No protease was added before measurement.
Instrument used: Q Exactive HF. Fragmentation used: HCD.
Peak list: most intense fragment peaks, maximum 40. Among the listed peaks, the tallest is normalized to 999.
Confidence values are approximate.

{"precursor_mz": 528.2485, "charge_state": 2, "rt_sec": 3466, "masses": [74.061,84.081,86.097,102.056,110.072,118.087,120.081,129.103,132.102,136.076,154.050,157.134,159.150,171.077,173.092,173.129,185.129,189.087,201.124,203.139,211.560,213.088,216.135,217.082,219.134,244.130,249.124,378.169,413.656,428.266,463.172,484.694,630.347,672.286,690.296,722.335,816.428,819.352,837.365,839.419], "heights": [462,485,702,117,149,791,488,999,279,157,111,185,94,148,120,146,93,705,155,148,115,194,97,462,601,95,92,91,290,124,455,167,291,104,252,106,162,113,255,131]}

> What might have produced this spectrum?
SEDKTEFTV
Posterior probability: 99%

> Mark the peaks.
118.087 y1; 219.134 y2; 839.419 y7; 217.082 b2; 690.296 b6; 837.365 b7; 201.124 y2-H2O; 672.286 b6-H2O; 819.352 b7-H2O; 189.087 a2; 378.169 int. TEF; 74.061 imm(T); 84.081 imm(K-NH3); 102.056 imm(E); 120.081 imm(F)

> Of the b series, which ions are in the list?
b2, b6 and b7.

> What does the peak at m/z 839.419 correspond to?
m/z 839.419 corresponds to y7, i.e. the last 7 residues (DKTEFTV), charge 1+.

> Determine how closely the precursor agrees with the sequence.
By calculation the m/z is 528.2482, which means an error of +0.5 ppm.